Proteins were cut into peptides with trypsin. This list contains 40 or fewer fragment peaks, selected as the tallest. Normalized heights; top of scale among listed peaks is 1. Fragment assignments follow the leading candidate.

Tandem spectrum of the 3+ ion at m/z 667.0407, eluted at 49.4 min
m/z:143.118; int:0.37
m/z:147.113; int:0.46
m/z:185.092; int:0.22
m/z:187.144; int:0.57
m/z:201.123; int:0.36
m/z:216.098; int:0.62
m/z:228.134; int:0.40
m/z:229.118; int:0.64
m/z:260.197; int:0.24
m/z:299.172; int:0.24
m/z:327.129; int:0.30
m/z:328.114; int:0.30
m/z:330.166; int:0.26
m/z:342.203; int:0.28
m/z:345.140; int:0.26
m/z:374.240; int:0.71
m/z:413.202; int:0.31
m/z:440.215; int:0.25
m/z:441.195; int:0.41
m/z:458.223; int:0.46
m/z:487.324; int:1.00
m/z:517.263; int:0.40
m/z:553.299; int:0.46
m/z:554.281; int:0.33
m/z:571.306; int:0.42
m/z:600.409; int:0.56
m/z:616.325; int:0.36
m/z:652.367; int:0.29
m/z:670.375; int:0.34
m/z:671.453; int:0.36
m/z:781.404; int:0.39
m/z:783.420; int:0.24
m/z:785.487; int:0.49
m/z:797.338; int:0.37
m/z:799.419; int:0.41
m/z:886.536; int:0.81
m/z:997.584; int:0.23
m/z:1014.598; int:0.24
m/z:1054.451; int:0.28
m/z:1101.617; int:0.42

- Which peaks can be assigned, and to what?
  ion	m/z
y1 +K	147.113
y2 +I	260.197
y3 +N	374.240
y4 +I	487.324
y5 +I	600.409
y7 +NA	785.487
y8 +T	886.536
y9 +Q	1014.598
y10 +S	1101.617
b3 +QTD	345.140
b4 +L	458.223
b5 +I	571.306
b6 +V	670.375
b7 +E	799.419
b3-H2O	327.129
b3-NH3	328.114
b4-H2O	440.215
b4-NH3	441.195
b5-H2O	553.299
b5-NH3	554.281
b6-H2O	652.367
b7-H2O	781.404
internal-DL-CO	201.123
internal-SQ	216.098
internal-IN	228.134
internal-DL	229.118
internal-NAI	299.172
internal-TDL	330.166
internal-DLI	342.203

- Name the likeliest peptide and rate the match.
  QTDLIVEVSQTNAIINIK, near certain

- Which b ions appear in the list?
  b3, b4, b5, b6 and b7.

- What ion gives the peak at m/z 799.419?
  The ion b7 gives the peak at m/z 799.419; it corresponds to the first 7 residues (QTDLIVE), charge 1+.

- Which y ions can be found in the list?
  y1, y2, y3, y4, y5, y7, y8, y9 and y10.

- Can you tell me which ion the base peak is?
  m/z 487.324, ion y4, the last 4 residues (INIK), charge 1+.